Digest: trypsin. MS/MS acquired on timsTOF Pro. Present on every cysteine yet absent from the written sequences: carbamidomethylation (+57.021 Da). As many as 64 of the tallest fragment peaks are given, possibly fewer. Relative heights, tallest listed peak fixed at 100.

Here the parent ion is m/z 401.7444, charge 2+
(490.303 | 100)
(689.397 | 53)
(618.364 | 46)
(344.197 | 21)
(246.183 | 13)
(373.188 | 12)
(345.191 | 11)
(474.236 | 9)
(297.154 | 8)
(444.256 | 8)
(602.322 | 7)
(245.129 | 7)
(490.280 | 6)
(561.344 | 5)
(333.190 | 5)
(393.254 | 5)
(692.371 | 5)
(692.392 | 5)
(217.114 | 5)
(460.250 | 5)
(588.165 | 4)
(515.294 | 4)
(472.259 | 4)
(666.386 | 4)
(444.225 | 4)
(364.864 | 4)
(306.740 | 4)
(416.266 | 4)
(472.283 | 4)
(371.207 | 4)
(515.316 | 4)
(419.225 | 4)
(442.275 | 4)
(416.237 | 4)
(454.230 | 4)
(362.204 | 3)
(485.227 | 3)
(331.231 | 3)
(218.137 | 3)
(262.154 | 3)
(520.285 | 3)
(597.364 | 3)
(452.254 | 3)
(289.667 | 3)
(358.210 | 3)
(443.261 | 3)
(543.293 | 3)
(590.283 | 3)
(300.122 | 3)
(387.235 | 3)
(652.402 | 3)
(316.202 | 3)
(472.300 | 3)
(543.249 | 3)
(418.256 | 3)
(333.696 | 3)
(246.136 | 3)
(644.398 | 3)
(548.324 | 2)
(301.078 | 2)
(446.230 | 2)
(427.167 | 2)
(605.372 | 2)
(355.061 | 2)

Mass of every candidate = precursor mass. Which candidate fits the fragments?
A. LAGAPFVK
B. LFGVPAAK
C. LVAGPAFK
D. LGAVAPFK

A
b and y ions with a match: 6 for A, 1 for B, 1 for C and 2 for D.

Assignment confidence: 0.99
Fragment assignments: 246.183 is y2 +VK, 393.254 is y3 +F, 490.303 is y4 +P, 561.344 is y5 +A, 618.364 is y6 +G, 689.397 is y7 +A, 245.129 is int(PF), 344.197 is int(PFV), 373.188 is int(GAPF)